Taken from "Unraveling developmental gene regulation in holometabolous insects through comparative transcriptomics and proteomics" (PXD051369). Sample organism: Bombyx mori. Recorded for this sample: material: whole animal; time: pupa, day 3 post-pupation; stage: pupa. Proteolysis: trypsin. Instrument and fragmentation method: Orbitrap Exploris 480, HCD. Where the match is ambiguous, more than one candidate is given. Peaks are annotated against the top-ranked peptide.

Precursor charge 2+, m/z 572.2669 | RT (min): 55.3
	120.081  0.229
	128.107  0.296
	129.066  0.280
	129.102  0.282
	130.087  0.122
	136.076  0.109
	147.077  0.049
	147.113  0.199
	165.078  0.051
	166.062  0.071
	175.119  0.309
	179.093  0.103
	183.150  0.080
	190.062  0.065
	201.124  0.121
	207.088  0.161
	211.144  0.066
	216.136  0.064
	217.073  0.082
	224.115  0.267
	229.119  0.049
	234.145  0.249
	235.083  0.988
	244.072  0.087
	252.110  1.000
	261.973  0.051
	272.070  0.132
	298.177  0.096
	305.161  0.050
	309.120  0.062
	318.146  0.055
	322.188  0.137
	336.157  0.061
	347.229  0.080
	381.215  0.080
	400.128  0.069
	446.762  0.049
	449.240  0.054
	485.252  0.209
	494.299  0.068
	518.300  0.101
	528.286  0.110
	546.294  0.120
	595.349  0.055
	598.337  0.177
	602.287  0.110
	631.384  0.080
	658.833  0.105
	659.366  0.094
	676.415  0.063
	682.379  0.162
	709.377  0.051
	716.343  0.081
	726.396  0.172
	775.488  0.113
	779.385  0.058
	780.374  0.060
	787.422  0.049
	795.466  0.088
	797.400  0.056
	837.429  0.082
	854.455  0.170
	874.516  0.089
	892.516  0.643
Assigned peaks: 175.119 (y1 +R), 322.188 (y2 +F), 485.252 (y3 +Y), 598.337 (y4 +L), 726.396 (y5 +Q), 854.455 (y6 +Q), 305.161 (y2-NH3), 837.429 (y6-NH3), 272.070 (b2-H2O), 400.128 (b3-H2O), 120.081 (immonium F), 136.076 (immonium Y)
Leading candidate: EC(cam)QQLYFR [near certain]
Modified residues: carbamidomethylation on C2; Molecular formula: C50H74N14O15S; Mass error: +1.2 ppm; Intensity explained: 19%; Protein: phospholipase A2 (A0A8R1WNI2); Protein's organism: Bombyx mori; Neutral mass: 1142.519 Da; Order not shown by the fragments: E1-C2
Likely co-fragmented peptide: NHPLSTFLSK, 2+, precursor 572.31. Ions: 147.113 (y1), 234.145 (y2), 252.110 (b2), 347.229 (y3), 494.299 (y4), 595.349 (y5), 682.379 (y6), 795.466 (y7), 797.400 (b7), 892.516 (y8)